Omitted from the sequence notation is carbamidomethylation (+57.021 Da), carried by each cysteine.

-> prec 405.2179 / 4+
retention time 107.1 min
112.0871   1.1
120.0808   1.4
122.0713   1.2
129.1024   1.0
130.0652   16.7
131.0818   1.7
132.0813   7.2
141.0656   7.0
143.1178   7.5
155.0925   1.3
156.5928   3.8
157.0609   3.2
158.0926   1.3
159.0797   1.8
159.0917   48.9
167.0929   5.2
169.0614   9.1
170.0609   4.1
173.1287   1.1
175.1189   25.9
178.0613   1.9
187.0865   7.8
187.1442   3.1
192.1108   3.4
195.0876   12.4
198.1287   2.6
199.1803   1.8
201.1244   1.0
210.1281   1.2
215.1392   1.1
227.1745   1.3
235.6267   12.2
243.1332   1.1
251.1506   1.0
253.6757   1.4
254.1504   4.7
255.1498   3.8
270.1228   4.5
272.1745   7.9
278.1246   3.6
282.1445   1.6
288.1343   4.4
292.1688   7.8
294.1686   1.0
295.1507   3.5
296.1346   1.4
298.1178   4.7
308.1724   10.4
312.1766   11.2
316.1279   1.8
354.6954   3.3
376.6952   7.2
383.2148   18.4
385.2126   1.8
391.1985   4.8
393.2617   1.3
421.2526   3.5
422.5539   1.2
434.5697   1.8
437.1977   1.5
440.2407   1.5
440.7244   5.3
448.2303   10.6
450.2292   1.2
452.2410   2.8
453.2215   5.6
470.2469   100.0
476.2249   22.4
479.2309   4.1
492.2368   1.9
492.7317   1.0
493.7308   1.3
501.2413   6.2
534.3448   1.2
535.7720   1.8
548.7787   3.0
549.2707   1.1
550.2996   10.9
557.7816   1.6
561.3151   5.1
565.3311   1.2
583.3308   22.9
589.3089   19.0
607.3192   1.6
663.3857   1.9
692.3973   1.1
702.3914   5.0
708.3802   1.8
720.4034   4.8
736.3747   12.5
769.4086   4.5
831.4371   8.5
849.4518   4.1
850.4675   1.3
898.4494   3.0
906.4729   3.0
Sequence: EGLGHLLEWISAHR
Match confidence: 99%
Formula: C73H112N22O20
Theoretical neutral mass: 1616.8423 Da
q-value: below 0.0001
From protein: Decapping nuclease (NEMVEDRAFT_v1g143699, A7T2Z4)
Location: 61-74
Labelled peaks: 112.0871 (Imm-R-NH3), 156.5928 (y_2++), 158.0926 (y_1-NH3+), 159.0917 (Imm-W), 167.0929 (internal GH-CO), 169.0614 (b_2-H2O+), 173.1287 (internal IS-CO), 175.1189 (y_1+), 192.1108 (y_3++), 195.0876 (internal GH), 199.1803 (internal LL-CO), 201.1244 (internal IS), 215.1392 (internal LE-CO), 227.1745 (internal LL), 235.6267 (y_4++), 243.1332 (internal LE), 251.1506 (internal HL), 278.1246 (internal SAH-H2O), 282.1445 (b_3-H2O+), 288.1343 (internal EW-CO), 292.1688 (y_5++), 294.1686 (y_2-H2O+), 295.1507 (y_2-NH3+), 296.1346 (internal SAH), 298.1178 (internal EW-H2O), 308.1724 (internal LGH), 312.1766 (y_2+), 316.1279 (internal EW), 376.6952 (y_6-NH3++), 383.2148 (y_3+), 385.2126 (y_6++), 421.2526 (internal LGHL), 440.2407 (y_11+++), 440.7244 (y_7-H2O++), 452.2410 (y_4-H2O+), 453.2215 (y_4-NH3+), 470.2469 (y_4+), 476.2249 (b_5-H2O+), 583.3308 (y_5+), 589.3089 (b_6-H2O+), 607.3192 (b_6+), 702.3914 (b_7-H2O+), 720.4034 (b_7+), 769.4086 (y_6+), 831.4371 (b_8-H2O+), 849.4518 (b_8+), 898.4494 (y_7+)

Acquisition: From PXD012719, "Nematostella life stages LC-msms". Material from Nematostella vectensis was analysed. Proteins were proteolysed with trypsin. Instrument used: Q Exactive. Fragmentation used: HCD.